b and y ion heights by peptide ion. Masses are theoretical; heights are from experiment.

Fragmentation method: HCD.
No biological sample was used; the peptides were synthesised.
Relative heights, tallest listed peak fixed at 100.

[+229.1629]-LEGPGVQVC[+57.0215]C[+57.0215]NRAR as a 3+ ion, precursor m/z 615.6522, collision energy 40
175.119	41	y1
246.156	12	y2
258.654	3	y4++
338.669	4	y5++
343.254	19	b1
402.257	2	y3
418.684	2	y6++
468.219	3	y7++
472.297	29	b2
516.300	2	y4
529.318	52	b3
532.248	3	y8++
581.782	3	y9++
610.293	4	y10++
626.371	7	b4
658.819	12	y11++
676.331	4	y5
683.393	100	b5
687.330	31	y12++
751.851	13	y13++
782.461	34	b6
800.400	8	b12++
835.919	10	b13++
910.520	17	b7
935.430	4	y7
1063.488	4	y8
1443.692	2	b11

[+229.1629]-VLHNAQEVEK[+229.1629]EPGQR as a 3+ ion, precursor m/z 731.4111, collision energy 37
175.119	47	y1
290.194	11	b3++
329.239	58	b1
347.216	37	b4++
360.199	4	y3
382.734	21	b5++
442.323	49	b2
446.764	17	b6++
457.252	100	y4
472.280	16	y6++
511.285	17	b7++
579.382	21	b3
586.335	16	y8++
693.424	16	b4
750.404	12	y11++
764.462	12	b5
803.969	14	b10++
807.426	27	y12++
868.491	36	b11++
875.955	34	y13++
892.520	6	b6
932.497	31	y14++
943.552	10	y6
1009.557	23	b14++
1021.563	11	b7
1072.595	13	y7
1171.663	11	y8
1300.706	8	y9

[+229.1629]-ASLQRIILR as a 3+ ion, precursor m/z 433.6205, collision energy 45
175.119	100	y1
288.203	22	y2
301.207	47	b1
335.740	1	y5++
388.239	95	b2
393.245	49	b5++
401.287	28	y3
449.787	6	b6++
456.311	2	y7++
499.827	4	y8++
501.323	30	b3
514.371	26	y4
629.382	16	b4

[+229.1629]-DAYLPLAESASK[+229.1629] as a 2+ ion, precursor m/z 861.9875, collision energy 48
345.197	100	b1
376.276	13	y1
411.232	4	y6++
416.234	96	b2
463.308	12	y2
534.345	5	y3
579.298	50	b3
621.377	7	y4
692.382	11	b4
750.419	2	y5
789.434	1	b5
821.457	3	y6
902.518	1	b6
1031.593	2	y8